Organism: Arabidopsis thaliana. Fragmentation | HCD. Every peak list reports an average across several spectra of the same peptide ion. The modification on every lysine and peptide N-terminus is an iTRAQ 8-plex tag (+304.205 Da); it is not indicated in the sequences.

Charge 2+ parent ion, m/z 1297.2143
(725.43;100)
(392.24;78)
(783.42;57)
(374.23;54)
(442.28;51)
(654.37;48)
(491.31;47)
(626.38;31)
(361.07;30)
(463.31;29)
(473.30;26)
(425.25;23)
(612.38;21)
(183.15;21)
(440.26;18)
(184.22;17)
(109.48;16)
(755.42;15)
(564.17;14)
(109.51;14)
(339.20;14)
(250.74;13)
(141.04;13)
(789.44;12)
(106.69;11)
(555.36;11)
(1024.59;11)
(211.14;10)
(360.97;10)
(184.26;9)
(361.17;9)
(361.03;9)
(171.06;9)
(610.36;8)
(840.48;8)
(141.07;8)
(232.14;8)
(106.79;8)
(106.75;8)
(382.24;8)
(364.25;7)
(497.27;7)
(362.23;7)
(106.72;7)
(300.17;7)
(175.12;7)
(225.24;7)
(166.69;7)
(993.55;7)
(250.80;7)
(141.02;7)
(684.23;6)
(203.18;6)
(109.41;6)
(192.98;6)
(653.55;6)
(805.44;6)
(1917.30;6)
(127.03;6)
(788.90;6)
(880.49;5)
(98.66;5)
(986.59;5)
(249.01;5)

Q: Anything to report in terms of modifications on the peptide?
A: Yes, the peptide carries oxidation on M16.

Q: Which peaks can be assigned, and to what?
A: 175.12 = y1 +R, 232.14 = y2 +G, 442.28 = y4 +PI, 555.36 = y5 +I, 789.44 = y7 +SM[Oxidation], 392.24 = b1 +S, 491.31 = b2 +V, 654.37 = b3 +Y, 783.42 = b4 +E, 880.49 = b5 +P, 993.55 = b6 +L, 425.25 = y4-NH3, 725.43 = y7-CH4SO, 1024.59 = y10-CH4SO, 473.30 = b2-H2O, 364.25 = a1, 463.31 = a2, 626.38 = a3, 755.42 = a4, 183.15 = PL-CO internal, 211.14 = PL internal, 339.20 = PLQ internal, 497.27 = PLQTG internal, 610.36 = PLQTGL internal

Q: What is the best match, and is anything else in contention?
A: SVYEPLQTGLIAIDSM[Oxidation]IPIGR
Match probability: 99%
Alternatives: none found

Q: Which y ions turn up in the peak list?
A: y1, y2, y4, y5 and y7.

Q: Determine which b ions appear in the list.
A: b1, b2, b3, b4, b5 and b6.